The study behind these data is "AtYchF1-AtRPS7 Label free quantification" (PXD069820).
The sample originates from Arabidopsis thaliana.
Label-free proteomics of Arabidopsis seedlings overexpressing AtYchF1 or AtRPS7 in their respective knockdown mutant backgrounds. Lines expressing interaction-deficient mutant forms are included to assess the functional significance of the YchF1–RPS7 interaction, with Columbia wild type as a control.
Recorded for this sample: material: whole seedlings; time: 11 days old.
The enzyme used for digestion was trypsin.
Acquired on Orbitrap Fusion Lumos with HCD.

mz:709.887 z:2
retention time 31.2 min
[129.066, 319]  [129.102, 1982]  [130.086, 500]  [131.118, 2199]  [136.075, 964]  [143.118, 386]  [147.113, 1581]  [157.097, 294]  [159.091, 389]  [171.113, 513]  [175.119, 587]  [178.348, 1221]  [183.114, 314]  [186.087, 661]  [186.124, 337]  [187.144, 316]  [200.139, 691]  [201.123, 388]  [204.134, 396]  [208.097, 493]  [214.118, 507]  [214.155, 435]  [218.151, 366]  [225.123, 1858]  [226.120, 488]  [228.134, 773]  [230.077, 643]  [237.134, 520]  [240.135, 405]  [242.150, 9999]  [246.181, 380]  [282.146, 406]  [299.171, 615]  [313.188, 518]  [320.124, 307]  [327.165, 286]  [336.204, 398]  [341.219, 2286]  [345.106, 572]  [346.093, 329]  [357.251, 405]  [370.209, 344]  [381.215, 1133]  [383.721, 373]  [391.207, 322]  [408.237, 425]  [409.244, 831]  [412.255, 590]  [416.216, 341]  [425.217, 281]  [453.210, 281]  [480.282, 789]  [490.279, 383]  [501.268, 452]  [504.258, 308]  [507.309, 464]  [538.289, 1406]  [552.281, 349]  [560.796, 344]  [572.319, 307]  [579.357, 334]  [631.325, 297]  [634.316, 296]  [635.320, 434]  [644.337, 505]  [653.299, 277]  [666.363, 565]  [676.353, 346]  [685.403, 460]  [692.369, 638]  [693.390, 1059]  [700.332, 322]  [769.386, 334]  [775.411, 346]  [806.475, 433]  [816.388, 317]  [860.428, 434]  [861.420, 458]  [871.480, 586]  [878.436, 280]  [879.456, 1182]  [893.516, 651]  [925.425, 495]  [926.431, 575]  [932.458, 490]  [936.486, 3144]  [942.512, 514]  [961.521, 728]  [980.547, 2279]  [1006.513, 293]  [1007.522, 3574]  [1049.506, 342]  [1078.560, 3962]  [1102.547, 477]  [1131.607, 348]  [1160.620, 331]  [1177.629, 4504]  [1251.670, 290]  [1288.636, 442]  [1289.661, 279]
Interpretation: IQVAAGGNGIEYVK, probability 0.99
Formula: C63H103N17O20 | Monoisotopic mass: 1417.7565 Da | Explained intensity: 56% | Neutral mass: 1417.759 Da | Order taken from the database: I1-Q2, G7-I10
Assigned peaks: {"internal AG": 129.066, "y1-H2O": 129.102, "y1-NH3": 130.086, "immonium Y": 136.075, "internal VA-CO": 143.118, "y1": 147.113, "internal VA": 171.113, "internal AGG": 186.087, "internal QV-CO": 200.139, "a2": 214.155, "b2-NH3": 225.123, "internal QV": 228.134, "b2": 242.150, "y2": 246.181, "internal QVA": 299.171, "b3": 341.219, "internal QVAA": 370.209, "y3": 409.244, "b4": 412.255, "y10++": 504.258, "y4": 538.289, "y13-H2O++": 644.337, "y8": 879.456, "y9": 936.486, "y10": 1007.522, "y11": 1078.560, "y12": 1177.629, "y13-NH3": 1288.636}